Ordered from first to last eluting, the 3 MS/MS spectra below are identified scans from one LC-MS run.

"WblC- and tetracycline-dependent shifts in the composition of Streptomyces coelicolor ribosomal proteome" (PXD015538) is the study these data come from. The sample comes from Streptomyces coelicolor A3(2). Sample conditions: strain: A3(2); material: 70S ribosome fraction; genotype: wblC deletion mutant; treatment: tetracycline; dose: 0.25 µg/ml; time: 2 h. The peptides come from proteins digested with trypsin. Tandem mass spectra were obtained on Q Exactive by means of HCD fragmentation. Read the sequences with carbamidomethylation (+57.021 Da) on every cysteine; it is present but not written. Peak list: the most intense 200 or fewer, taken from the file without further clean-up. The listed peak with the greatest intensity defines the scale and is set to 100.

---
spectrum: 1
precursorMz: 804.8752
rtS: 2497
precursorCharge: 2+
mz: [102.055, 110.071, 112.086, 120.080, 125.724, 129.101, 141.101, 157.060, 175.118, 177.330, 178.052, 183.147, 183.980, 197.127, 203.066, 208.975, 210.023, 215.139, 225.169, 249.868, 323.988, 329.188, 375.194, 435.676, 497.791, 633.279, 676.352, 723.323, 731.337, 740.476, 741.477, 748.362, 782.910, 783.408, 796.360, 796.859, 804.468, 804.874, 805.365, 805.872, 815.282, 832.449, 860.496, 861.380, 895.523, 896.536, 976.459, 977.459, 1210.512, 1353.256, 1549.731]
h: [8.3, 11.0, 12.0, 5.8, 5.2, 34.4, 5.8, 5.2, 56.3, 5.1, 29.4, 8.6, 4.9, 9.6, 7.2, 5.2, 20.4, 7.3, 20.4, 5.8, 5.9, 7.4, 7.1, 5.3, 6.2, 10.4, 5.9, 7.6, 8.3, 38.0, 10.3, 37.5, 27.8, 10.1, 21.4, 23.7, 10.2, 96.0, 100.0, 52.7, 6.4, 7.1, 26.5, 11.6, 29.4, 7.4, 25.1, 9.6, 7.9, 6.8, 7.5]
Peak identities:
y1 +R 175.118
y3 +AE 375.194
y5 +EE 633.279
y7 +LD 861.380
y10 +SFD 1210.512
b6 748.362
b8 +LD 976.459
b6-NH3 731.337
p-NH3++ 796.360
p++ 804.874
immonium E 102.055
immonium R-NH3 112.086
immonium F 120.080
p-NH3++ iso1 796.859
b8 iso1 977.459
Peptide: RLESFDLDEEAER, probability 90%
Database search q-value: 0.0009
Protein: DNA-directed RNA polymerase subunit beta' (rpoC, Q8CJT1)

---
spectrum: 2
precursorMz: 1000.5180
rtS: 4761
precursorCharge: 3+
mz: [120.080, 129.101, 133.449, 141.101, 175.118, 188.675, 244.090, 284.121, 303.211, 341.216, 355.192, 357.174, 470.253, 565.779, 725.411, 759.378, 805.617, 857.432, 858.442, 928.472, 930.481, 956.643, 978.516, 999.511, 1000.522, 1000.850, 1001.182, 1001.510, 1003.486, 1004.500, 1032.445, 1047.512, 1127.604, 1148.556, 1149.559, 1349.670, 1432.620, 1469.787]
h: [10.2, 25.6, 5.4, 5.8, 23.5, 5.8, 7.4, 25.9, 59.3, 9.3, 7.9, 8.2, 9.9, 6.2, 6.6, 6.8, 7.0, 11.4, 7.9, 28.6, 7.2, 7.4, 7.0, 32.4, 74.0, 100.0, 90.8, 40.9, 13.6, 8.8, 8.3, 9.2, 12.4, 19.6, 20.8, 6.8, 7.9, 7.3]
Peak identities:
y1 +R 175.118
y2 +K 303.211
y8 857.432
y9 +A 928.472
y11 +KA 1127.604
y15 1469.787
b11 1047.512
b12 +T 1148.556
b12-H2O++ 565.779
GDA internal 244.090
PAD internal 284.121
ADVA internal 357.174
immonium F 120.080
y8 iso1 858.442
b12 iso1 1149.559
Peptide: SGDAGRLFGSVTPADVASAIKAAGGPEVDKR, probability 90%
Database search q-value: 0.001
Protein: Large ribosomal subunit protein bL9 (rplI, Q9X8U5)

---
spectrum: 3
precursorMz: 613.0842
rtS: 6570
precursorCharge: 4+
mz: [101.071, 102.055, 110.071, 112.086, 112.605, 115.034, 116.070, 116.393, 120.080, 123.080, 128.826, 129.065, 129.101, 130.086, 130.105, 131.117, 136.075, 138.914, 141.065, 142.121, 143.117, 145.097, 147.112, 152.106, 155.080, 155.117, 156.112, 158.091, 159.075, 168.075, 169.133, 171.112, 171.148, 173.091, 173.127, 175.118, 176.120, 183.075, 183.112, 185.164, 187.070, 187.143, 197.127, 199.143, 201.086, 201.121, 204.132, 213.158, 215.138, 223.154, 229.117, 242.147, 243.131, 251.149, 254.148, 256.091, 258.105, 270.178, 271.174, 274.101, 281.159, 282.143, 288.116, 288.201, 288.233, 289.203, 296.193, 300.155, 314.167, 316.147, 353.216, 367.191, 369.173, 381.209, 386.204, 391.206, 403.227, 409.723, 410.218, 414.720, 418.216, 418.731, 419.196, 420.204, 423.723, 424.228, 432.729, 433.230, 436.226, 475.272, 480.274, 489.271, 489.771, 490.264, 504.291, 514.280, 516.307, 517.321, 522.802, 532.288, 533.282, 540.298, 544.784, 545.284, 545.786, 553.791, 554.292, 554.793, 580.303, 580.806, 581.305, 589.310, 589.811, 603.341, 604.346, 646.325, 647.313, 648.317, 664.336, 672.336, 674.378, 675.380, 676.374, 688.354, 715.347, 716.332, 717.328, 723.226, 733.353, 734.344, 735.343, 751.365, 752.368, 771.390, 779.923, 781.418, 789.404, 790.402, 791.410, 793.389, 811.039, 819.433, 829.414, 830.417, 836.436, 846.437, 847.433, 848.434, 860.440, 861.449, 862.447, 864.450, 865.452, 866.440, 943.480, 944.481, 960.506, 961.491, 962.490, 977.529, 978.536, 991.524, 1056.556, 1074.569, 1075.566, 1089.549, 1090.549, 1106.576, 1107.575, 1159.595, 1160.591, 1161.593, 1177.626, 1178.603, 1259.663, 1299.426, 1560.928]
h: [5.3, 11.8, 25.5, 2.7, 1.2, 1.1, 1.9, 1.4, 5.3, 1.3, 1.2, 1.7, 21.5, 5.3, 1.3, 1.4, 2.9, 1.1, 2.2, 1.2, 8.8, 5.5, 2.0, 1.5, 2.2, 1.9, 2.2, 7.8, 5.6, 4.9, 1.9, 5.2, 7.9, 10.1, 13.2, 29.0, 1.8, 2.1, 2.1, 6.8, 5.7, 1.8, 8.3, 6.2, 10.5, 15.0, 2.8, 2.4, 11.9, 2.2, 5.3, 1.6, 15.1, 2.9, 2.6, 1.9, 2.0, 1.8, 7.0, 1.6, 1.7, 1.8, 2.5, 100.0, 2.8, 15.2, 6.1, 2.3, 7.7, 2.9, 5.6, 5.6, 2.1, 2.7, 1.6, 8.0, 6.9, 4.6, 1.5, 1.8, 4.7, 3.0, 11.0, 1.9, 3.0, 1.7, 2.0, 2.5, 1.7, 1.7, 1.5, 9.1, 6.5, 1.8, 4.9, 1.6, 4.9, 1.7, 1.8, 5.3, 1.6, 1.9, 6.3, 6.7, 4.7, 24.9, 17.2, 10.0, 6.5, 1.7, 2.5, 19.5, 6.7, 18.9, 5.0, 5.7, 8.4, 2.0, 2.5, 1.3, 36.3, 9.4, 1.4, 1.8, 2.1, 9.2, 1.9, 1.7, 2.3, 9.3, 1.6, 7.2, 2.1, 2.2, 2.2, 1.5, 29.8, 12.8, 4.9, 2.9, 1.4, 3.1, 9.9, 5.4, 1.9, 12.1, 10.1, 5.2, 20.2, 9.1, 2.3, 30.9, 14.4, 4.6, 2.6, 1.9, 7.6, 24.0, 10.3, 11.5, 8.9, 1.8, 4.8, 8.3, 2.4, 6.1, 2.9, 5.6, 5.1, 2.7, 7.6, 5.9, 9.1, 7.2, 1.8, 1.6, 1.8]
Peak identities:
y1 +R 175.118
y2 +L 288.201
y3 +D 403.227
y4 +L 516.307
y5 +S 603.341
y6 +A 674.378
y7 +D 789.404
y8 +A 860.440
y9 +T 961.491
y10 +L 1074.569
b4 436.226
b6 +ID 664.336
b7 +S 751.365
b8 +L 864.450
b8++ 432.729
b9 +L 977.529
b9++ 489.271
b10 +E 1106.576
b10++ 553.791
b11++ +A 589.310
y3-NH3 386.204
y7-H2O 771.390
y9-H2O 943.480
y10-H2O 1056.556
b2-H2O 168.075
b3-H2O 281.159
b3-NH3 282.143
b4-H2O 418.216
b4-NH3 419.196
b5-NH3 532.288
b6-H2O 646.325
b6-NH3 647.313
b7-H2O 733.353
b7-NH3 734.344
b8-H2O 846.437
b8-H2O++ 423.723
b9-NH3 960.506
b10-NH3 1089.549
b10-H2O++ 544.784
b11-H2O 1159.595
b11-NH3 1160.591
b11-H2O++ 580.303
b12-NH3 1259.663
a1 101.071
a2 158.091
a3 271.174
AS-H2O internal 141.065
GL-CO internal 143.117
TA-CO internal 145.097
TA-H2O internal 155.080
AS internal 159.075
GL internal 171.112
VV-CO internal 171.148
TA internal 173.091
SL-CO internal 173.127
EA-H2O internal 183.075
SL-H2O internal 183.112
VL-CO internal 185.164
AD internal 187.070
LT-CO internal 187.143
LT-H2O internal 197.127
VV internal 199.143
EA internal 201.086
SL internal 201.121
VL internal 213.158
LT internal 215.138
LH-CO internal 223.154
ID internal 229.117
LE internal 243.131
LH internal 251.149
DAS-H2O internal 256.091
ADA internal 258.105
AVV internal 270.178
DAS internal 274.101
TAD internal 288.116
EAV internal 300.155
LEA internal 314.167
IDS internal 316.147
immonium E 102.055
immonium H 110.071
immonium R-NH3 112.086
y1 iso1 176.120
y2 iso1 289.203
b8-H2O++ iso1 424.228
b9++ iso1 489.771
b10-H2O++ iso1 545.284
b10-H2O++ iso2 545.786
b10++ iso1 554.292
b10++ iso2 554.793
b11-H2O++ iso1 580.806
b11-H2O++ iso2 581.305
b11++ iso1 589.811
y5 iso1 604.346
b6-NH3 iso1 648.317
y6 iso1 675.380
b7-NH3 iso1 735.343
b7 iso1 752.368
y7 iso1 790.402
y7 iso2 791.410
b8-H2O iso1 847.433
b8-H2O iso2 848.434
y8 iso1 861.449
y8 iso2 862.447
b8 iso1 865.452
y9-H2O iso1 944.481
y9 iso1 962.490
b9 iso1 978.536
y10 iso1 1075.566
b10-NH3 iso1 1090.549
b10 iso1 1107.575
b11-NH3 iso1 1161.593
Peptide: QGLHIDSLLEAVVLTADASLDLR, probability 99%
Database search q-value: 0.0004
Protein: Translation initiation factor IF-2 (infB, Q8CJQ8)